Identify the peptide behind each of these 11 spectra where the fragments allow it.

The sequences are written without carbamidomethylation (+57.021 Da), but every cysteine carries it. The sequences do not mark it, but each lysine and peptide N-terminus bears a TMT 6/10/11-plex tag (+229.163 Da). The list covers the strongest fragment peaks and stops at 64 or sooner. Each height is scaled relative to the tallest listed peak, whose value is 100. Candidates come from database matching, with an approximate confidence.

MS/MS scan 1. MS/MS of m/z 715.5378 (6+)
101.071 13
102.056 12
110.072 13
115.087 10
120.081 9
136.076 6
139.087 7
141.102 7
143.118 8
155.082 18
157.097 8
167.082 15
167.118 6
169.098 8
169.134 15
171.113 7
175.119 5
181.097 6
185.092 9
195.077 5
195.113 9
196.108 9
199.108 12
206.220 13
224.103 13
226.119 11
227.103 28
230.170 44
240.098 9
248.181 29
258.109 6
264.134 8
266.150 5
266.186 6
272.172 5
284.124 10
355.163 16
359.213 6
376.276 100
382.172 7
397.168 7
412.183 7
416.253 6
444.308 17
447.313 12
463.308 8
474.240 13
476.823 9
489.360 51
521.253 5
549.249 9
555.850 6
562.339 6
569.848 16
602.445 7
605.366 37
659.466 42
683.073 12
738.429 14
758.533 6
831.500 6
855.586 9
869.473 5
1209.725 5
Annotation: none made
Proposed peptides: unidentified
Precursor neutral mass: 4287.183 Da

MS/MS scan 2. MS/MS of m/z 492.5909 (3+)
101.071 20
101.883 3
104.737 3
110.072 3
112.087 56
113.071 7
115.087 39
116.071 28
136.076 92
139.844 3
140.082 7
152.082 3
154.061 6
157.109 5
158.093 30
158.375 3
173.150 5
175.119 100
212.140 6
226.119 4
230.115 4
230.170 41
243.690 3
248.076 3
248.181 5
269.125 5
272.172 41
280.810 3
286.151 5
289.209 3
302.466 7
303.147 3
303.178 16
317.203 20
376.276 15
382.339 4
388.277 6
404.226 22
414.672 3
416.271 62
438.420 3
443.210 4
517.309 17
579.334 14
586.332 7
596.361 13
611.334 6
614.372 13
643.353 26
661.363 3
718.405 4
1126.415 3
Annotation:
- immonium Q, 101.07
- immonium R-NH3, 112.09
- immonium Y, 136.08
- y1-H2O, 157.11
- y1-NH3, 158.09
- y1, 175.12
- int(TQ), 230.12
- whole tag, 230.17
- y2-NH3, 286.15
- a1, 289.21
- y2, 303.18
- b1, 317.20
- a2, 388.28
- y3, 404.23
- b2, 416.27
- y4, 517.31
- b3, 579.33
- y5-H3PO4, 586.33
- y6-H3PO4, 643.35
- b4-NH3, 718.41
Proposed peptides: {"SVYRGS[+79.9663]LTQR": "99%"}
Error: +0.8 ppm
Matched intensity: 68%
Precursor neutral mass: 1474.751 Da

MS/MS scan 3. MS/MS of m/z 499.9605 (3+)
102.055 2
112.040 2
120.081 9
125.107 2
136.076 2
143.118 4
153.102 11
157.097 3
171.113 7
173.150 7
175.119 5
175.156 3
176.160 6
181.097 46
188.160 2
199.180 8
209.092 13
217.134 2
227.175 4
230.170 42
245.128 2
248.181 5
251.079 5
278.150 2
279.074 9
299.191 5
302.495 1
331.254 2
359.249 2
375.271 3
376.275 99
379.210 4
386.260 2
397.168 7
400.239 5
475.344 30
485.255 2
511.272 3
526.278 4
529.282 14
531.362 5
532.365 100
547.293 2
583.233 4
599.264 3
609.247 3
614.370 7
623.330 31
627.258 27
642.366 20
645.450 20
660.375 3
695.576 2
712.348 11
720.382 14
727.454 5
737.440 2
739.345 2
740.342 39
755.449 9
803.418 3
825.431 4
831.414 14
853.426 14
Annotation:
- immonium E, 102.06
- int(LG-CO), 143.12
- int(GV), 157.10
- int(LG), 171.11
- int(LL-CO), 199.18
- int(LL), 227.18
- whole tag, 230.17
- y1-NH3, 359.25
- y1, 376.28
- b1, 397.17
- b2-H3PO4, 400.24
- y2, 475.34
- b3-H3PO4, 529.28
- y3, 532.37
- a3, 599.26
- b3-H2O, 609.25
- b3, 627.26
- b4-H3PO4, 642.37
- y4, 645.45
- a4, 712.35
- b4, 740.34
- b5-H3PO4, 755.45
- a5, 825.43
- b5, 853.43
Proposed peptides: {"S[+79.9663]TELLLGVK": "95%"}
Error: -1.6 ppm
Matched intensity: 65%
Precursor neutral mass: 1496.860 Da

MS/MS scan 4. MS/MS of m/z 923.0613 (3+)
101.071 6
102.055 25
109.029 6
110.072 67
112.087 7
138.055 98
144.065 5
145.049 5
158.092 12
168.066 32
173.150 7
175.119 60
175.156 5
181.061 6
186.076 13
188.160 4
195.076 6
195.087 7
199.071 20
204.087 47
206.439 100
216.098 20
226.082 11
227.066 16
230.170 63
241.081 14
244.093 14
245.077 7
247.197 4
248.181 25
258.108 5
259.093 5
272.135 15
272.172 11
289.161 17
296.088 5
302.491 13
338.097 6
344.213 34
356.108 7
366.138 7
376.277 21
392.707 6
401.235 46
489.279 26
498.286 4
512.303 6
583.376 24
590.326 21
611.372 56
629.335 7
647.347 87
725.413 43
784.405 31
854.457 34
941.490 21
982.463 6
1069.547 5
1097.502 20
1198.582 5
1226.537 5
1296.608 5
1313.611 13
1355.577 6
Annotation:
- immonium Q, 101.07
- immonium E, 102.06
- immonium H, 110.07
- immonium R-NH3, 112.09
- y1-NH3, 158.09
- y1, 175.12
- int(HG), 195.09
- int(SQ), 216.10
- int(NE-H2O), 226.08
- int(ED-H2O), 227.07
- whole tag, 230.17
- int(EE-H2O), 241.08
- int(NE), 244.09
- int(ED), 245.08
- int(QE), 258.11
- int(EE), 259.09
- y2-NH3, 272.14
- y2, 289.16
- b1, 344.21
- y7 2+, 392.71
- b2, 401.24
- y4, 489.28
- b3, 498.29
- a4, 583.38
- y5, 590.33
- b4, 611.37
- y6-H2O, 629.34
- y6, 647.35
- b5, 725.41
- y7, 784.41
- b6, 854.46
- b7, 941.49
- y9-H3PO4, 982.46
- b8, 1069.55
- y10-H3PO4, 1097.50
- b9, 1198.58
- y11-H3PO4, 1226.54
- b10, 1313.61
- y12-H3PO4, 1355.58
Proposed peptides: {"NGPLNESQEDEEDS[+79.9663]EHGTSLNR at M+1": "99%"}
Matched intensity: 65%
Precursor neutral mass: 2766.162 Da (M+1 peak)

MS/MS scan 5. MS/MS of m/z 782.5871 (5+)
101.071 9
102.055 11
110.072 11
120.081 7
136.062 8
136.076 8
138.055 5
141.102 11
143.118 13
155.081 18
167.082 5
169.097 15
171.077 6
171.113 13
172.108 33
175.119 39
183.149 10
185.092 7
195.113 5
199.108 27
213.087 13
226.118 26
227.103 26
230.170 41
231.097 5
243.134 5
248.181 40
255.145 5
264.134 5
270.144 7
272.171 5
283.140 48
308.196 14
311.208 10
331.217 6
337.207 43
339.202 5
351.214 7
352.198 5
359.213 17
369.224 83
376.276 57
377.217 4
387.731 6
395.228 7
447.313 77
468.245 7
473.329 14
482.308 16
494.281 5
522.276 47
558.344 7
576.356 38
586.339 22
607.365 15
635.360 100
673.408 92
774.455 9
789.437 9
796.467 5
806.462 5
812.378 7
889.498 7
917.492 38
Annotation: none made
Proposed peptides: no peptide assigned
Precursor neutral mass: 3907.899 Da

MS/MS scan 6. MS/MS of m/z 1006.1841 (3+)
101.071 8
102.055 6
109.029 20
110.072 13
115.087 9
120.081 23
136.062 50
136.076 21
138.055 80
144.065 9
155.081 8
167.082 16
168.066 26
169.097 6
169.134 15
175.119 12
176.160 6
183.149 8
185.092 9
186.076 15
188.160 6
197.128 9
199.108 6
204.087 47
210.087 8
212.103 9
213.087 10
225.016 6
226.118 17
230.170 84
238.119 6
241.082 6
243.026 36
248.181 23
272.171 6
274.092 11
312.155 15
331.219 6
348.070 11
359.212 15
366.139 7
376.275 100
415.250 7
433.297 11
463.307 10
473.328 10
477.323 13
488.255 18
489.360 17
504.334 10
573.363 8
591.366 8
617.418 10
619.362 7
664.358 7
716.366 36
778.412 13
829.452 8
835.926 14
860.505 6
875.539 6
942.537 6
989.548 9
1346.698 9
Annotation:
- immonium Q, 101.07
- immonium E, 102.06
- whole tag, 230.17
- a1, 331.22
- b1, 359.21
- y1, 376.28
- b2, 488.26
- y2, 489.36
- y3, 617.42
- b9 2+, 664.36
- b4, 716.37
- b11 2+, 778.41
- b5, 829.45
- b12 2+, 835.93
- y5, 860.51
- b6, 942.54
- y6, 989.55
- y9, 1346.70
Proposed peptides: {"EEIDLLNRDLDDIEDENEQLK": "99%"}
Error: +0.5 ppm
Matched intensity: 36%
Precursor neutral mass: 3015.530 Da

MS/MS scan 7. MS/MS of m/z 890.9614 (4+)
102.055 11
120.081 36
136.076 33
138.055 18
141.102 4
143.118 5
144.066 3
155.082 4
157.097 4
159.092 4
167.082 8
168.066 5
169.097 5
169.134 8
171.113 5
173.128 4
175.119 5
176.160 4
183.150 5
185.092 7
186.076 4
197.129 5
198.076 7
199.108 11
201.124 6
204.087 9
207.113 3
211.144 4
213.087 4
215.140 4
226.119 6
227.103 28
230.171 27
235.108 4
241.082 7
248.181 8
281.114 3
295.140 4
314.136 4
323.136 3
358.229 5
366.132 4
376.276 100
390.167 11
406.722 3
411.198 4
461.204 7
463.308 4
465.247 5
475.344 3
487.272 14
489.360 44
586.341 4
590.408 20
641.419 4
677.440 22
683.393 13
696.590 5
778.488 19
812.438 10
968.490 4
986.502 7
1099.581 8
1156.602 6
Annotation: none made
Proposed peptides: unassigned
Precursor neutral mass: 3559.816 Da

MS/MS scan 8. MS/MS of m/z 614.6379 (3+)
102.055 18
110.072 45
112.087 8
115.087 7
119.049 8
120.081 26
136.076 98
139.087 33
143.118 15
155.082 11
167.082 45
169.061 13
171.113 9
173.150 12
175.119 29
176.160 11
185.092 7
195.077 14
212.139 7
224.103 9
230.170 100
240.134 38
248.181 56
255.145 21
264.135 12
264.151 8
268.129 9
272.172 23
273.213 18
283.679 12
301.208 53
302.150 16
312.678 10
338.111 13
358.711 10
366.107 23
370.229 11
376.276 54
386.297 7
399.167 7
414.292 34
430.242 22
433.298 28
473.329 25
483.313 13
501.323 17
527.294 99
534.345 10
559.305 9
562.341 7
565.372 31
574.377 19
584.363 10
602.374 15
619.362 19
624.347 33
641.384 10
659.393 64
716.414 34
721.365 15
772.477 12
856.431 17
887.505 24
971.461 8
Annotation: none made
Proposed peptides: unassigned
Precursor neutral mass: 1840.892 Da

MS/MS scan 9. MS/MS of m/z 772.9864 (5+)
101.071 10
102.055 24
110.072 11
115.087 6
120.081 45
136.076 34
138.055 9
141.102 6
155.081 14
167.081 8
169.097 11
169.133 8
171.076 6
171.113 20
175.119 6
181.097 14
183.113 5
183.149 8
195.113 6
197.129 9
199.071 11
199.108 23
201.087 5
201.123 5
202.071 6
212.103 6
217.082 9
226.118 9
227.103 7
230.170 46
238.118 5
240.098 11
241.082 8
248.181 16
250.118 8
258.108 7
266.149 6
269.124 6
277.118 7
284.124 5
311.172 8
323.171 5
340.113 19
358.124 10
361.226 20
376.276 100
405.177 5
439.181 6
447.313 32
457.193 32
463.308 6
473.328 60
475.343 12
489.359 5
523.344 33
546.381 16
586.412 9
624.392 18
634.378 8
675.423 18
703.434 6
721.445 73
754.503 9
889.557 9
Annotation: none made
Proposed peptides: no peptide assigned
Precursor neutral mass: 3859.896 Da

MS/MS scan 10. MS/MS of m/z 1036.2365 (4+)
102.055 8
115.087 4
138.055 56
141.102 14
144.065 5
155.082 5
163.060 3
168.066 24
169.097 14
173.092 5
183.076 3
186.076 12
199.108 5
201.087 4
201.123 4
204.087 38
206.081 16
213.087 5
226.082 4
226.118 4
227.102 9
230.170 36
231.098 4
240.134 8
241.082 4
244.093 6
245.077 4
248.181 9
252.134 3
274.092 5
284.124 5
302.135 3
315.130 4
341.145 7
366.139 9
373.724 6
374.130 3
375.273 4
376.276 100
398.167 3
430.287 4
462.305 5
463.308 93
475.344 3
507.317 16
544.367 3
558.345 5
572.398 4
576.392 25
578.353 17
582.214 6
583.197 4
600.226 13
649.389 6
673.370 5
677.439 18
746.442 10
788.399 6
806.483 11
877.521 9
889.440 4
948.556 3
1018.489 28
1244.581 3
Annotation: none made
Proposed peptides: unknown
Precursor neutral mass: 4140.917 Da

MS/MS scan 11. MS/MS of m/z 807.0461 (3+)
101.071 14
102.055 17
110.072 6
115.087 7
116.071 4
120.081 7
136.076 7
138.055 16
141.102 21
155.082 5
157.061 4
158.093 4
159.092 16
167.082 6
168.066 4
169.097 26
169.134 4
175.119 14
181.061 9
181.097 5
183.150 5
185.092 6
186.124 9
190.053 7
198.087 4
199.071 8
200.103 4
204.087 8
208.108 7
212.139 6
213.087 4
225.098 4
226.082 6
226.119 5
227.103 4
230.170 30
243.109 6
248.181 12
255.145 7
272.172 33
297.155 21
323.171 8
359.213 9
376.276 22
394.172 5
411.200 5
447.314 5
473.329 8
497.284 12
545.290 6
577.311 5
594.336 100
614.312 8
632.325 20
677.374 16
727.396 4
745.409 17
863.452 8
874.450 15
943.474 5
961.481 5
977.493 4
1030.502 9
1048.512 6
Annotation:
- immonium Q, 101.07
- immonium E, 102.06
- int(PA-CO), 141.10
- y1-NH3, 158.09
- immonium W, 159.09
- int(SP-H2O), 167.08
- int(PA), 169.10
- y1, 175.12
- int(SP), 185.09
- int(AQ), 200.10
- int(PQ), 226.12
- whole tag, 230.17
- int(QN), 243.11
- y2-NH3, 255.15
- y2, 272.17
- int(PAQ), 297.16
- int(PPQ), 323.17
- b1, 359.21
- int(PAQN), 411.20
- y4, 497.28
- b2, 545.29
- y5-NH3, 577.31
- y5, 594.34
- b3-H2O, 614.31
- b3, 632.33
- y6-H3PO4, 677.37
- b4-H2O, 727.40
- b4, 745.41
- y7-H3PO4, 863.45
- b5, 874.45
- b6-H2O, 943.47
- b6, 961.48
- y8-H3PO4, 977.49
- b7-H2O, 1030.50
- b7, 1048.51
Proposed peptides: {"EWSLESSPAQNWT[+79.9663]PPQPR": "99%"}
Error: -1.8 ppm
Matched intensity: 71%
Precursor neutral mass: 2418.116 Da

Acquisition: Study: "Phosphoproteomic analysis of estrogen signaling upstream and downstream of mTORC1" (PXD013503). The biological source of the sample is Homo sapiens. Cells digested with trypsin, TMT-labelled, phosphopeptide-enriched and fractionated; LC-MS/MS on a Q Exactive. The peptides were measured on Q Exactive.